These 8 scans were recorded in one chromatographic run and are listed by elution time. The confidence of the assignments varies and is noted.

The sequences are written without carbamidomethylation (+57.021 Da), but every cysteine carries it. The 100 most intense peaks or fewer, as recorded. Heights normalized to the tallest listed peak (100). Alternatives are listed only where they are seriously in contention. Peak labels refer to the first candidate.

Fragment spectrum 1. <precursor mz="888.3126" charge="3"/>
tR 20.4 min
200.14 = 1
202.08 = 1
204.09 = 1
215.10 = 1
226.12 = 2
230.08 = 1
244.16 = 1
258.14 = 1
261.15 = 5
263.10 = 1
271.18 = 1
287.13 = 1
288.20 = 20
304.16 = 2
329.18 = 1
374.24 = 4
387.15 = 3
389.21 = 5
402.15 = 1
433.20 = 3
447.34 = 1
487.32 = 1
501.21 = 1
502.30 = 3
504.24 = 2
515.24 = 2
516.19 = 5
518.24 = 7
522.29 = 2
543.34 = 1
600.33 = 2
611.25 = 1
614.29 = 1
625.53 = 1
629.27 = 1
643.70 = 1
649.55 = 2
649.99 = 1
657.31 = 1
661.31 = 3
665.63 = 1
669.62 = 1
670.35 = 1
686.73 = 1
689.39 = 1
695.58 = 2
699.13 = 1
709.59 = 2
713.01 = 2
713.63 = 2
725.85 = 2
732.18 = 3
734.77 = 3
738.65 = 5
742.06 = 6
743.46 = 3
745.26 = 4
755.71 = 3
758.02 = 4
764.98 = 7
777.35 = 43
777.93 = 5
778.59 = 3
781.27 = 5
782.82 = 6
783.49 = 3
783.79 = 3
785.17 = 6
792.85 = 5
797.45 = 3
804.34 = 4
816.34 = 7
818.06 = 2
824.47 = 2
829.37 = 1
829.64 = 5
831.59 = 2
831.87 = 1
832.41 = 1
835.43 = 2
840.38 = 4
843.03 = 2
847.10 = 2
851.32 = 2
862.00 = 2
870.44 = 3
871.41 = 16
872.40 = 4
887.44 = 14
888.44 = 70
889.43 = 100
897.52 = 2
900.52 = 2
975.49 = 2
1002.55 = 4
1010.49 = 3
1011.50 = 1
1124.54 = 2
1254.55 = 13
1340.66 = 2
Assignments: nothing assigned
Match: not identified

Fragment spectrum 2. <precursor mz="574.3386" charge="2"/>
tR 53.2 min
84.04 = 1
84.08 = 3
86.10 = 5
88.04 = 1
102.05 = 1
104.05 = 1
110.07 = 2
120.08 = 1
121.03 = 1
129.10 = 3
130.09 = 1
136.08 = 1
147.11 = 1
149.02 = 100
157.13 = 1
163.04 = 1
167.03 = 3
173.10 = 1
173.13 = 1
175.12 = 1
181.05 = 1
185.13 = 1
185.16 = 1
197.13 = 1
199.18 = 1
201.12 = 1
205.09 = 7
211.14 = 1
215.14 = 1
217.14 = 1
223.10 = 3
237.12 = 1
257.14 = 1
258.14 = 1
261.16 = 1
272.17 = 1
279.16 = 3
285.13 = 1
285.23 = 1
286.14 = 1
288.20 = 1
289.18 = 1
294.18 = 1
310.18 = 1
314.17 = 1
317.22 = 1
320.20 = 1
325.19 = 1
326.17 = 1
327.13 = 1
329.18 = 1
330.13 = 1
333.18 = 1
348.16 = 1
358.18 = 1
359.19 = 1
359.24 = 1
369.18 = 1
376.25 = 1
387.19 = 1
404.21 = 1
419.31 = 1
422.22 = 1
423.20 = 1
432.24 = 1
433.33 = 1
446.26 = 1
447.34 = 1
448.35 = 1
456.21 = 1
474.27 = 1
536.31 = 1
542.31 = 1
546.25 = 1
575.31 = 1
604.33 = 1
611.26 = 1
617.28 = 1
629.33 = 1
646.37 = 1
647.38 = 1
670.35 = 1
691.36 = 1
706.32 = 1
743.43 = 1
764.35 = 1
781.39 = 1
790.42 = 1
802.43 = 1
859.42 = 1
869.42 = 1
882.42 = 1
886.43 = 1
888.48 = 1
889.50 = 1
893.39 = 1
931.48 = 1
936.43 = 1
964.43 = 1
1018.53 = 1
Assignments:
m/z 147.11: y1 +K
m/z 261.16: b2 +LF
m/z 888.48: b7
m/z 129.10: y1-H2O
m/z 130.09: y1-NH3
m/z 84.04: E-H2O immonium
m/z 84.08: K-NH3 immonium
m/z 86.10: L/I immonium
m/z 102.05: E immonium
m/z 120.08: F immonium
Match: LFEKLQEIK
Estimated probability: 0.50

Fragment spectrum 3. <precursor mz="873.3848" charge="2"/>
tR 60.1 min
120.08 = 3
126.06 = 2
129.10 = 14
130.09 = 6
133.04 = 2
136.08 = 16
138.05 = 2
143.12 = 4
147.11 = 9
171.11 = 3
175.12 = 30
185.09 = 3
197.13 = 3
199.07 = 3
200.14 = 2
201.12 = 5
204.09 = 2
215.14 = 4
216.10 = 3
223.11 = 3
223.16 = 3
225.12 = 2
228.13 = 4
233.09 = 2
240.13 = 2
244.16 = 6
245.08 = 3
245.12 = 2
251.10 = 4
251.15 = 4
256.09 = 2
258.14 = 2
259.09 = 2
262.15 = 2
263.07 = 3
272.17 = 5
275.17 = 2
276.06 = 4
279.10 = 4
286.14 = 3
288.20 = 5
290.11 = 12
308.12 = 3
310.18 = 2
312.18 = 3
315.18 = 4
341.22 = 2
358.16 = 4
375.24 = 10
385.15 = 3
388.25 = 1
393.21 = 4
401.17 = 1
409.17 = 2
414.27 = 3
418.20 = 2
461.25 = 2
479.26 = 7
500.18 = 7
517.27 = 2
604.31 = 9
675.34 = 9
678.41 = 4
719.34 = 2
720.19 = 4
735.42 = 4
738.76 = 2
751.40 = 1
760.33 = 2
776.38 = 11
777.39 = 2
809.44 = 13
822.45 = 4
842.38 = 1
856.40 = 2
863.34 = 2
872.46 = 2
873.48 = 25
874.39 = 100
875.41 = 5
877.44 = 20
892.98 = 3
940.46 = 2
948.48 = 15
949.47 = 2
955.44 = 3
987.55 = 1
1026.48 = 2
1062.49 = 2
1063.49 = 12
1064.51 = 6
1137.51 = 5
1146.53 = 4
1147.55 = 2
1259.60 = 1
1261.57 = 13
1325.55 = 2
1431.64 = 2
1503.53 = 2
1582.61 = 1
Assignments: nothing assigned
Match: no peptide assigned

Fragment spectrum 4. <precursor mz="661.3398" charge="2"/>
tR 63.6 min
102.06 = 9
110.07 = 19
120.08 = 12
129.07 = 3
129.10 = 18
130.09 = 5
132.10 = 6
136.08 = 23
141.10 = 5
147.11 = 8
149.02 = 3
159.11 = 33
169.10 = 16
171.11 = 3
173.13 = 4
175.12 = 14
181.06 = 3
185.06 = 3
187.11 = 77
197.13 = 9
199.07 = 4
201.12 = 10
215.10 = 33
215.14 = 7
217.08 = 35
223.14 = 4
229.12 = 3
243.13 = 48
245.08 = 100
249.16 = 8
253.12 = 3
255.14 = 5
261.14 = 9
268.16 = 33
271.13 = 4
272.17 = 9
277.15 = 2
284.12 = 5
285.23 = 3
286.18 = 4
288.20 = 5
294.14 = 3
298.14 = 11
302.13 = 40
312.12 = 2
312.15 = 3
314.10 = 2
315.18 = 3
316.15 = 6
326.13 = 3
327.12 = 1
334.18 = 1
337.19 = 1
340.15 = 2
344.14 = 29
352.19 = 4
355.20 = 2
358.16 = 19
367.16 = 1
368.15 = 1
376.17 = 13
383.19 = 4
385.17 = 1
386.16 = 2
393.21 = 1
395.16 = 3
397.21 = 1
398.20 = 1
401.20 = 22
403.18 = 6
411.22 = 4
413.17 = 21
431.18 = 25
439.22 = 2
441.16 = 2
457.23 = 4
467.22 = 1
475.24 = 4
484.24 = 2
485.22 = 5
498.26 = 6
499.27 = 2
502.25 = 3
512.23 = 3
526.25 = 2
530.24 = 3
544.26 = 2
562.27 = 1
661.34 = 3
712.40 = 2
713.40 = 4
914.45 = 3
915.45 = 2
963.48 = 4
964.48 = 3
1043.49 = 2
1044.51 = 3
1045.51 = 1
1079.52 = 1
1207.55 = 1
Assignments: nothing assigned
Match: unidentified

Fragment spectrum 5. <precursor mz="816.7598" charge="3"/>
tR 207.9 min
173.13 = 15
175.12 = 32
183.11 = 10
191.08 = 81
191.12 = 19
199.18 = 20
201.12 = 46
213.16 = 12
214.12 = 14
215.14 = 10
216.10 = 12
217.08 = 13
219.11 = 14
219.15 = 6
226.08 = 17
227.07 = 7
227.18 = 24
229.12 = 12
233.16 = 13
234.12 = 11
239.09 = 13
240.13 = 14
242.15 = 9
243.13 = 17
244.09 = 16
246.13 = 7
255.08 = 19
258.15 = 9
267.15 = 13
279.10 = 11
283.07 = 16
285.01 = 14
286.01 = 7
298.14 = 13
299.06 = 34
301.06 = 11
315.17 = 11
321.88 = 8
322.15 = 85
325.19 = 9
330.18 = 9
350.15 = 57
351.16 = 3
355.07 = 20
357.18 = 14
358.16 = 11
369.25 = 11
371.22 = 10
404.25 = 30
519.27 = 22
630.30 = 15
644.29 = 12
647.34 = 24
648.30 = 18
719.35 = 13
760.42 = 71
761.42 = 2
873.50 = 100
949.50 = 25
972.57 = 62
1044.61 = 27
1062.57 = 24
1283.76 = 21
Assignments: nothing assigned
Match: no confident match

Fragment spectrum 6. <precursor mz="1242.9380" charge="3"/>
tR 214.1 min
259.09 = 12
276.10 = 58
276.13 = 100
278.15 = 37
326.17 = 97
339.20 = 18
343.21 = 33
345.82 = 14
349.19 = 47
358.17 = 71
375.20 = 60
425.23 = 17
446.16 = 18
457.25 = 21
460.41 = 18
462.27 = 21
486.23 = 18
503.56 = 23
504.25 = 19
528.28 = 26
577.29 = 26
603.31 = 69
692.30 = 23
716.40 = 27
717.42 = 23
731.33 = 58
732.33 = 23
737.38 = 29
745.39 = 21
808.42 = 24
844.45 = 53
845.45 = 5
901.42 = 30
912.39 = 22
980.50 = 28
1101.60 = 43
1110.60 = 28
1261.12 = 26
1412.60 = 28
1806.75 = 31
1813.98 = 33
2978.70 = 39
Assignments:
m/z 278.15: y2 +MK
m/z 349.19: y3 +A
m/z 462.27: y4 +L
m/z 1110.60: y10
m/z 504.25: b4
m/z 603.31: b5 +V
m/z 716.40: b6 +I
m/z 844.45: b8 +GA
m/z 358.17: b3-H2O
m/z 486.23: b4-H2O
m/z 326.17: internal-PID
m/z 375.20: internal-VFQ
m/z 845.45: b8 isotope
Match: EVFQVIGAPIDFEEVAVNQESEDATFTDALLAMK
Estimated probability: 0.60

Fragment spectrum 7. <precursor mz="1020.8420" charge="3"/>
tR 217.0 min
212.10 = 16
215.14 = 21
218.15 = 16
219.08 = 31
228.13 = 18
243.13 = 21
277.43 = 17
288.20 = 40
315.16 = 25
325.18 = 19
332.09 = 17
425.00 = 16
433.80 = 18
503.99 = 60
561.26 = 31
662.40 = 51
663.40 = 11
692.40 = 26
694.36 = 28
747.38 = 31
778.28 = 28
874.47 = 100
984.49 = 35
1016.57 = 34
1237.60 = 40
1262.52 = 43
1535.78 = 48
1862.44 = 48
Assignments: nothing assigned
Match: unidentified

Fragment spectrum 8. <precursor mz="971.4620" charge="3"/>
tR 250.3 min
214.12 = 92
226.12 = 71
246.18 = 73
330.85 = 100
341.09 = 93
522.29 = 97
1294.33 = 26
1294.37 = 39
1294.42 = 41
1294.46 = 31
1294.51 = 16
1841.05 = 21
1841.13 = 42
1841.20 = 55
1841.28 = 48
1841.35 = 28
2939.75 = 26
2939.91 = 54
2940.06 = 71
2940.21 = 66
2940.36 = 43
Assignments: nothing assigned
Match: no reliable match

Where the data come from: In terms of species, the sample is from Schistosoma mansoni. Conditions of this sample: material: male head; time: adult, 45 days after mouse infection; sex: male. Digest: trypsin.